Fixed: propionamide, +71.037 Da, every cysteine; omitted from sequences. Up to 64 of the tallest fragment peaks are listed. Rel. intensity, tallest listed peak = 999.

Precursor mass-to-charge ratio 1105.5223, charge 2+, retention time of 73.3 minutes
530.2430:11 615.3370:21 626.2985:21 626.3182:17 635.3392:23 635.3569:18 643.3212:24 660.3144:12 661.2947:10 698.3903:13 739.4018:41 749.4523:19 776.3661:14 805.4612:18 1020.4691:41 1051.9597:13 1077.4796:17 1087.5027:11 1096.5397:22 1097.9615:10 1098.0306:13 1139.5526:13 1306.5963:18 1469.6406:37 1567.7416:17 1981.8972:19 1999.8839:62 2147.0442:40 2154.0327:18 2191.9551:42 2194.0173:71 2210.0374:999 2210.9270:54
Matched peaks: 530.2430: b6, 626.2985: b7-NH3, 635.3569: y6, 643.3212: b7, 805.4612: y8, 1020.4691: y21 2+, 1096.5397: p-H2O 2+, 1567.7416: y16
Suggested sequence: GIGMGNIGPAGM[+15.9949]GM[+15.9949]EGIGFGINK [0.60]; or other [0.40]

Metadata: Sample from Homo sapiens. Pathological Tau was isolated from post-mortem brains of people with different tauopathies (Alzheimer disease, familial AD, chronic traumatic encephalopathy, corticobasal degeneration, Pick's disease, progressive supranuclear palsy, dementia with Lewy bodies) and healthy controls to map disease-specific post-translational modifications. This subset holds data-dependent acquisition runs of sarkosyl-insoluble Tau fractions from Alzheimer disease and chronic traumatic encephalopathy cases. Recorded for this sample: material: cerebral cortex; clinical group: Alzheimer disease; extract: sarkosyl-insoluble fraction. The digest was prepared with trypsin. Note that the instrument was timsTOF Pro.